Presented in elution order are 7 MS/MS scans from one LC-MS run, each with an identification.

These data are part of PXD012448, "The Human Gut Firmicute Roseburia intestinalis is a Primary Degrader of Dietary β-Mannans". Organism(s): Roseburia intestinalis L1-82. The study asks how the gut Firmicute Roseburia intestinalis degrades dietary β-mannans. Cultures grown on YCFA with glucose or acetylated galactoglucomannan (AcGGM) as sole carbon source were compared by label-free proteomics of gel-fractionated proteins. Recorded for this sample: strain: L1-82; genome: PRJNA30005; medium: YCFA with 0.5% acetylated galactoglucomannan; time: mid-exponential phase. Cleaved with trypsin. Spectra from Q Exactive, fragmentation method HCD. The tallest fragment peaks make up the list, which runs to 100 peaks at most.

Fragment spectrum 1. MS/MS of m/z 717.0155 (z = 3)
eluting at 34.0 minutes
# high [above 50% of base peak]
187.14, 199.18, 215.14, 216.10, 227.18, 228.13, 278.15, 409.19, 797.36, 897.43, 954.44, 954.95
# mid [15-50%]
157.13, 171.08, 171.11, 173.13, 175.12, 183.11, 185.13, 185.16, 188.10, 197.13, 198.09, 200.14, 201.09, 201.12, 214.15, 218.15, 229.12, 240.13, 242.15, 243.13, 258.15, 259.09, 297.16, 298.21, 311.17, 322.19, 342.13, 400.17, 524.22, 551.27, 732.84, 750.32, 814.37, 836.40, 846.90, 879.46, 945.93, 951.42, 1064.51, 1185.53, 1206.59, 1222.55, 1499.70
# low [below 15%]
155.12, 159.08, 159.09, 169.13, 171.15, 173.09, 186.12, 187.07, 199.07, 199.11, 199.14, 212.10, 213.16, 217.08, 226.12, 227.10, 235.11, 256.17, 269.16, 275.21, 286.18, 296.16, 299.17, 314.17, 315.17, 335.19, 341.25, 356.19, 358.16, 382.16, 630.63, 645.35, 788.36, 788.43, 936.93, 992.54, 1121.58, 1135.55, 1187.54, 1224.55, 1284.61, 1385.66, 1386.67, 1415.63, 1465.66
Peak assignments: 278.15: y2 | 409.19: y3 | 524.22: y4 | 750.32: y6 | 1222.55: y10 | 732.84: y12 2+ | 797.36: y13 2+ | 846.90: y14 2+ | 897.43: y15 2+ | 954.44: y16 2+ | 242.15: b3 | 356.19: b4 | 788.36: y13-H2O 2+ | 945.93: y16-NH3 2+ | 214.15: a3 | 297.16: internal NTV-H2O | 315.17: internal NTV | 342.13: internal PED | 358.16: internal VEE | 954.95: y16 2+ iso1
Rank 1: AGINTVEELTNRTPEDMMK
ID confidence: almost certain
Calculated monoisotopic mass: 2148.0191 Da
Precursor error: +2.6 ppm
Bonds covered: 10 of 18
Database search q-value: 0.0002
Protein's organism: Roseburia intestinalis

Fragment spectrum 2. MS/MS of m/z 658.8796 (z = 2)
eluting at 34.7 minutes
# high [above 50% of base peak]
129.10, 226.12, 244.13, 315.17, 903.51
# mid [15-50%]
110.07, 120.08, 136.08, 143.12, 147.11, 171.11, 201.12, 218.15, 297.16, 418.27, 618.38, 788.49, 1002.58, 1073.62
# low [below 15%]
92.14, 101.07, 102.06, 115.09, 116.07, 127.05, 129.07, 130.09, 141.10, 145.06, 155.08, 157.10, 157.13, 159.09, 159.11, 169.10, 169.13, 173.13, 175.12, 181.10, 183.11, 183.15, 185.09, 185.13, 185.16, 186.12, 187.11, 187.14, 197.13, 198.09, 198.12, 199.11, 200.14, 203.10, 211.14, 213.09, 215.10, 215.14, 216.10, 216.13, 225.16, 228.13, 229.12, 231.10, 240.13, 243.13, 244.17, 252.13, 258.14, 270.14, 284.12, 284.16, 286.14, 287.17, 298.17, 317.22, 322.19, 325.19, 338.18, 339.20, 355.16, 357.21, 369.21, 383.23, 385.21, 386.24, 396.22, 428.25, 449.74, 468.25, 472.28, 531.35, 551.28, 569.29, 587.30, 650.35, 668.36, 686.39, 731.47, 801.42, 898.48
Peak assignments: 147.11: y1 | 218.15: y2 | 317.22: y3 | 418.27: y4 | 531.35: y5 | 618.38: y6 | 731.47: y7 | 788.49: y8 | 903.51: y9 | 1002.58: y10 | 1073.62: y11 | 145.06: b2 | 244.13: b3 | 315.17: b4 | 129.10: y1-H2O | 130.09: y1-NH3 | 200.14: y2-H2O | 201.12: y2-NH3 | 127.05: b2-H2O | 226.12: b3-H2O | 297.16: b4-H2O | 396.22: b5-H2O | 216.13: a3 | 287.17: a4 | 143.12: internal VA-CO | 159.11: internal SV-CO | 169.10: internal SV-H2O | 171.11: internal VA | 187.11: internal SV | 187.14: internal LT-CO | 197.13: internal LT-H2O | 215.10: internal VD | 215.14: internal LT | 240.13: internal SVA-H2O | 258.14: internal SVA | 286.14: internal AVD | 357.21: internal SVAV | 385.21: internal VAVD
Rank 1: GSVAVDGISLTVAK
ID confidence: almost certain
Calculated monoisotopic mass: 1315.7347 Da
Precursor error: +7.5 ppm
Bonds covered: 12 of 13
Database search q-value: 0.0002
Protein's organism: Roseburia intestinalis

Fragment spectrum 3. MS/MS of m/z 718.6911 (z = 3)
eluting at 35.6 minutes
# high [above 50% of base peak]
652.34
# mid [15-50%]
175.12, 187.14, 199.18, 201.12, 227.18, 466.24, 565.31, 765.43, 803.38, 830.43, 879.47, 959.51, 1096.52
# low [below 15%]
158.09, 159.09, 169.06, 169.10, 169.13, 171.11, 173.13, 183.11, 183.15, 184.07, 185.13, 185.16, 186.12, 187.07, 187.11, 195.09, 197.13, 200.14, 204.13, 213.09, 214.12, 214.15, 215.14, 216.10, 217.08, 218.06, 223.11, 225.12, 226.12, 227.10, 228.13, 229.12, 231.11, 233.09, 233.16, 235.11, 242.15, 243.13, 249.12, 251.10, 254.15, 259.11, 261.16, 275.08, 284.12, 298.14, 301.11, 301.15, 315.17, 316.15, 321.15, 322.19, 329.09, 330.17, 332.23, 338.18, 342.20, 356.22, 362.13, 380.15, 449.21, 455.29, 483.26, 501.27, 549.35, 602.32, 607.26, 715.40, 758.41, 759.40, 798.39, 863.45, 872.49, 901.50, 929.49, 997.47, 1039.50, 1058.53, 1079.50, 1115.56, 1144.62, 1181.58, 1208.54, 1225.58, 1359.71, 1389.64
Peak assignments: 175.12: y1 | 338.18: y2 | 466.24: y3 | 565.31: y4 | 652.34: y5 | 765.43: y6 | 879.47: y7 | 1039.50: y8 | 1096.52: y9 | 186.12: b2 | 301.15: b3 | 501.27: b5 | 602.32: b6 | 715.40: b7 | 830.43: b8 | 929.49: b9 | 1058.53: b10 | 1115.56: b11 | 1389.64: b13 | 158.09: y1-NH3 | 321.15: y2-NH3 | 449.21: y3-NH3 | 1079.50: y9-NH3 | 1208.54: y10-NH3 | 169.10: b2-NH3 | 284.12: b3-NH3 | 483.26: b5-H2O | 901.50: a9 | 169.06: internal EG-H2O | 173.13: internal SI-CO | 183.11: internal SI-H2O | 187.07: internal EG | 187.11: internal SV | 187.14: internal IT-CO | 197.13: internal IT-H2O | 200.14: internal NI-CO | 201.12: internal SI | 215.14: internal IT | 218.06: internal GC(+57.02) | 228.13: internal NI | 229.12: internal LD | 275.08: internal C(+57.02)N | 298.14: internal DSI-H2O | 315.17: internal NIS | 316.15: internal DSI | 330.17: internal TLD
Rank 1: KGDSITLDVEGC(+57.02)NISVQYR
ID confidence: almost certain
Calculated monoisotopic mass: 2153.0423 Da
Precursor error: +4.3 ppm
Bonds covered: 16 of 18
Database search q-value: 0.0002
Protein's organism: Roseburia intestinalis
Likely co-fragmented peptide: YSEVSIQEVIDR, charge 2, m/z 719.37; its peaks: 251.10: b2 | 380.15: b3 | 759.40: y6 | 872.49: y7 | 959.51: y8

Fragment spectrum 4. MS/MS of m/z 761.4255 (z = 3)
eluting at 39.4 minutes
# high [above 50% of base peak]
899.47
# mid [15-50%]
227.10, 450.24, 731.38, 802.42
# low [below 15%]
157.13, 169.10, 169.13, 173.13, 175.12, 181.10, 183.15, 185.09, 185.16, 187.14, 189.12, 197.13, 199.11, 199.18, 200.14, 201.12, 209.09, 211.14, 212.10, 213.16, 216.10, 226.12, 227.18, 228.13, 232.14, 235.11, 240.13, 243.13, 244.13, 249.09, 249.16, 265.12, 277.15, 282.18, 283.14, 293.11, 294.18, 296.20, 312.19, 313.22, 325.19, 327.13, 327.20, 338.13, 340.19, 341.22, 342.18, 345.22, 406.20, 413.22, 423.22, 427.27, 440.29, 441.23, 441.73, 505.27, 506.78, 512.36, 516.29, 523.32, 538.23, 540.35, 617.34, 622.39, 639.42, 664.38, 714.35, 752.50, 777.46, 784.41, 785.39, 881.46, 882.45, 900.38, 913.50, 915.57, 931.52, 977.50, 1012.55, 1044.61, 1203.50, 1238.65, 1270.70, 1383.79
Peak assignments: 175.12: y1 | 232.14: y2 | 345.22: y3 | 516.29: y5 | 617.34: y6 | 731.38: y7 | 802.42: y8 | 899.47: y9 | 450.24: y9 2+ | 1012.55: y10 | 506.78: y10 2+ | 1238.65: y12 | 200.14: b2 | 313.22: b3 | 427.27: b4 | 540.35: b5 | 639.42: b6 | 752.50: b7 | 915.57: b8 | 1044.61: b9 | 1270.70: b11 | 1383.79: b12 | 714.35: y7-NH3 | 784.41: y8-H2O | 785.39: y8-NH3 | 881.46: y9-H2O | 882.45: y9-NH3 | 441.23: y9-H2O 2+ | 441.73: y9-NH3 2+ | 296.20: b3-NH3 | 523.32: b5-NH3 | 622.39: b6-NH3 | 512.36: a5 | 169.10: internal PA | 183.15: internal IP-CO | 185.16: internal IV-CO | 199.11: internal EP-CO | 209.09: internal EP-H2O | 211.14: internal IP | 213.16: internal IV | 216.10: internal NT | 227.10: internal EP | 228.13: internal LN | 243.13: internal EI | 249.16: internal LY-CO | 265.12: internal YE-CO | 277.15: internal LY | 282.18: internal IPA | 283.14: internal PAN | 293.11: internal YE | 327.20: internal NIV | 340.19: internal PEI | 341.22: internal LNI | 406.20: internal LYE | 440.29: internal LNIV | 505.27: internal VLYE
Rank 1: AKLNIVLYEPEIPANTGNIGR
ID confidence: almost certain
Calculated monoisotopic mass: 2281.2430 Da
Precursor error: +5.1 ppm
Bonds covered: 17 of 20
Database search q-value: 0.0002

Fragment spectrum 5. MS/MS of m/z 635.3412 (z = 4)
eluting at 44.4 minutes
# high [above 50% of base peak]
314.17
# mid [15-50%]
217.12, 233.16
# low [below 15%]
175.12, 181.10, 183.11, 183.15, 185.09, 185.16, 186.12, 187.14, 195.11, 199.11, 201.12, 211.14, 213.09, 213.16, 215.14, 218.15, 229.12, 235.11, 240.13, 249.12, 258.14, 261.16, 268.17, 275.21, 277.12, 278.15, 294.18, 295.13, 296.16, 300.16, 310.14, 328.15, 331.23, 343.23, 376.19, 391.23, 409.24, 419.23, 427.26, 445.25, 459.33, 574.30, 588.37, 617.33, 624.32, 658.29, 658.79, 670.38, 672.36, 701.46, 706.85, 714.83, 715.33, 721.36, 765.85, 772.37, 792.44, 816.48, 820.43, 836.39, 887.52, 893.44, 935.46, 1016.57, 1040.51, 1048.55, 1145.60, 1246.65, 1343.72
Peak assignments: 218.15: y2 | 331.23: y3 | 459.33: y4 | 588.37: y5 | 701.46: y6 | 816.48: y7 | 887.52: y8 | 1016.57: y9 | 1145.60: y10 | 1246.65: y11 | 672.36: y12 2+ | 261.16: b2 | 376.19: b3 | 820.43: b7 | 1040.51: b18 2+ | 201.12: y2-NH3 | 233.16: a2 | 792.44: a7 | 300.16: internal ADI | 310.14: internal DPP | 328.15: internal PTE | 445.25: internal PPLH | 574.30: internal PPLHE | 624.32: internal PLHEF | 721.36: internal PPLHEF
Rank 1: FLDPPLHEFVPTEEADIEKLAK
ID confidence: highly likely
Calculated monoisotopic mass: 2537.3054 Da
Precursor error: +11.9 ppm
Bonds covered: 14 of 21
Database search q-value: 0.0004
Protein's organism: Roseburia intestinalis

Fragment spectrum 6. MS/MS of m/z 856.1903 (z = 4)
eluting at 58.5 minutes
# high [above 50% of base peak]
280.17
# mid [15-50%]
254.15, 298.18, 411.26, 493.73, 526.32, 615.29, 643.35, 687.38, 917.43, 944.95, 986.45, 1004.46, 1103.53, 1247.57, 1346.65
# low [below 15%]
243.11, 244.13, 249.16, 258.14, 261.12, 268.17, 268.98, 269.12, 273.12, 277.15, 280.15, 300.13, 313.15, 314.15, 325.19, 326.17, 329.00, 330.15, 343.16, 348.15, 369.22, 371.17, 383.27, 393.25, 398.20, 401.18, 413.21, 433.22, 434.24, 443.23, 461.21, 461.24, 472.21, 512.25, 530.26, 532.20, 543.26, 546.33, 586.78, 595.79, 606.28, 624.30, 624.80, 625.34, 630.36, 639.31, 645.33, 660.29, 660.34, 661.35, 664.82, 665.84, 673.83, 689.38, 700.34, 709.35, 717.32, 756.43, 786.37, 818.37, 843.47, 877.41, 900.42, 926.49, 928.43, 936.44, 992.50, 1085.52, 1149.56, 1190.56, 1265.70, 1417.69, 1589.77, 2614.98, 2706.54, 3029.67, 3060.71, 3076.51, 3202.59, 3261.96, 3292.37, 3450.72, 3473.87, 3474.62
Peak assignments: 526.32: y5 | 689.38: y6 | 273.12: b3 | 532.20: b6 | 660.29: b7 | 717.32: b8 | 818.37: b9 | 917.43: b10 | 1004.46: b11 | 1103.53: b12 | 1190.56: b13 | 595.79: b13 2+ | 1247.57: b14 | 624.30: b14 2+ | 1346.65: b15 | 673.83: b15 2+ | 1417.69: b16 | 709.35: b16 2+ | 1589.77: b18 | 944.95: b21 2+ | 411.26: y4-H2O | 986.45: b11-H2O | 493.73: b11-H2O 2+ | 1085.52: b12-H2O | 543.26: b12-H2O 2+ | 586.78: b13-H2O 2+ | 615.29: b14-H2O 2+ | 664.82: b15-H2O 2+ | 700.34: b16-H2O 2+ | 936.44: b21-NH3 2+ | 992.50: b22-H2O 2+ | 1149.56: b27-NH3 2+ | 243.11: internal AGGG | 244.13: internal VSG | 258.14: internal GTV | 280.17: internal PVT-H2O | 298.18: internal PVT | 300.13: internal ANN | 330.15: internal SYP-H2O | 348.15: internal SYP | 371.17: internal ANNA | 401.18: internal TANN | 413.21: internal NNAL | 461.24: internal ISYP | 624.80: b14 2+ iso1
Rank 1: TGNSGDKGTVSVSGVATANNALAGGGAFAISYPVTLP
ID confidence: highly likely
Calculated monoisotopic mass: 3420.7161 Da
Precursor error: +4.7 ppm
Bonds covered: 16 of 36
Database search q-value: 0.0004
Protein's organism: Roseburia intestinalis

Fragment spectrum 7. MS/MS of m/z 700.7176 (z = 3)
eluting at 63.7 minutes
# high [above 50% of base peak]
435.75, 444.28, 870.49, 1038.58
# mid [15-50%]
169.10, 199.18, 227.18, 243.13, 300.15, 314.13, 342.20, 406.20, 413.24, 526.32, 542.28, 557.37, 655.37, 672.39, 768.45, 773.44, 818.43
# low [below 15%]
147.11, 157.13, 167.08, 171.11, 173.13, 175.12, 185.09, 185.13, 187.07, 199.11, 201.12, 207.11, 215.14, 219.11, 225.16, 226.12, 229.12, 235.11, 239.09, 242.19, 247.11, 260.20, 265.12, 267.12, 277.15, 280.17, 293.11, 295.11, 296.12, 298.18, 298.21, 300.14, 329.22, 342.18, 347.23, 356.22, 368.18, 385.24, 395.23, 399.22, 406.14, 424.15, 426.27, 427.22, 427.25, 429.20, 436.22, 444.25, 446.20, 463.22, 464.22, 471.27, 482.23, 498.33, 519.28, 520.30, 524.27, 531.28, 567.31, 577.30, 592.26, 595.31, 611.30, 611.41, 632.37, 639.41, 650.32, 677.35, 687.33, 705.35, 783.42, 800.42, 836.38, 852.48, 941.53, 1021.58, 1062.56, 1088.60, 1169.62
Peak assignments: 147.11: y1 | 260.20: y2 | 347.23: y3 | 444.28: y4 | 557.37: y5 | 672.39: y6 | 773.44: y7 | 870.49: y8 | 435.75: y8 2+ | 941.53: y9 | 471.27: y9 2+ | 1038.58: y10 | 1169.62: y11 | 227.18: b2 | 342.20: b3 | 413.24: b4 | 526.32: b5 | 639.41: b6 | 768.45: b7 | 1062.56: b9 | 242.19: y2-H2O | 329.22: y3-H2O | 426.27: y4-H2O | 427.25: y4-NH3 | 655.37: y6-NH3 | 852.48: y8-H2O | 395.23: b4-H2O | 199.18: a2 | 385.24: a4 | 498.33: a5 | 611.41: a6 | 157.13: internal AI-CO | 167.08: internal PS-H2O | 169.10: internal PA | 171.11: internal PT-CO | 173.13: internal SI-CO | 185.09: internal PS | 185.13: internal AI | 187.07: internal DA | 199.11: internal PT | 201.12: internal SI | 215.14: internal IE-CO | 229.12: internal LD | 243.13: internal IE | 265.12: internal EY-CO | 267.12: internal YM-CO | 280.17: internal IPS-H2O | 293.11: internal EY | 295.11: internal YM | 296.12: internal PTD-H2O | 298.18: internal IPS | 298.21: internal AII | 300.14: internal MPA | 300.15: internal LDA | 314.13: internal PTD | 356.22: internal IIE | 406.14: internal EYM-H2O | 406.20: internal IEY | 424.15: internal EYM | 427.22: internal PTDI | 482.23: internal PAPTD | 519.28: internal IIEY | 524.27: internal PTDIP | 595.31: internal PAPTDI | 611.30: internal PTDIPS
Rank 1: LLDAIIEYMPAPTDIPSIK
ID confidence: almost certain
Calculated monoisotopic mass: 2099.1224 Da
Precursor error: +4.1 ppm
Bonds covered: 17 of 18
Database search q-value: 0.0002